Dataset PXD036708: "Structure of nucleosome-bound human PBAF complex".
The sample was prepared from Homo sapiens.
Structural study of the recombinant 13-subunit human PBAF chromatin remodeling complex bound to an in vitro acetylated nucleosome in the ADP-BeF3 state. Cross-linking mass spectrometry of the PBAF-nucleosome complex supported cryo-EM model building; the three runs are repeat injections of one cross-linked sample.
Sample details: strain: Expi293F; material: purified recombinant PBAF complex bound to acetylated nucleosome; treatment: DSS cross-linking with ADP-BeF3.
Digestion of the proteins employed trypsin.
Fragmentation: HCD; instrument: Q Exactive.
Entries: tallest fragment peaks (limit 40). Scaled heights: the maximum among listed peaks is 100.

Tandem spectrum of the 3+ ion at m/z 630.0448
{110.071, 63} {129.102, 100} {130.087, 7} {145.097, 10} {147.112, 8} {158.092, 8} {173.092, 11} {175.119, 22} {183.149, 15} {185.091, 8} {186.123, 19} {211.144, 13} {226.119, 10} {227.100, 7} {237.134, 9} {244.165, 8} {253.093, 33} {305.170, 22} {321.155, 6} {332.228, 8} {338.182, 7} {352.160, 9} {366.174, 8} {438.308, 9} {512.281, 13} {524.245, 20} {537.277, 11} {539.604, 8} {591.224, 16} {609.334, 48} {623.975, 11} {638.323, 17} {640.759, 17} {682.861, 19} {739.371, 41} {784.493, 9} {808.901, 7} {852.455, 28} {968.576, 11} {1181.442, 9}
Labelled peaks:
129.102 y1-H2O
130.087 y1-NH3
147.112 y1
211.144 b4-NH3++
332.228 y2
438.308 b4
784.493 y6
968.576 y8
Candidate peptides:
1) KPIVPQKEPSPLLEK[+57.0215]K (prob. 40%)
2) something else (prob. 60%)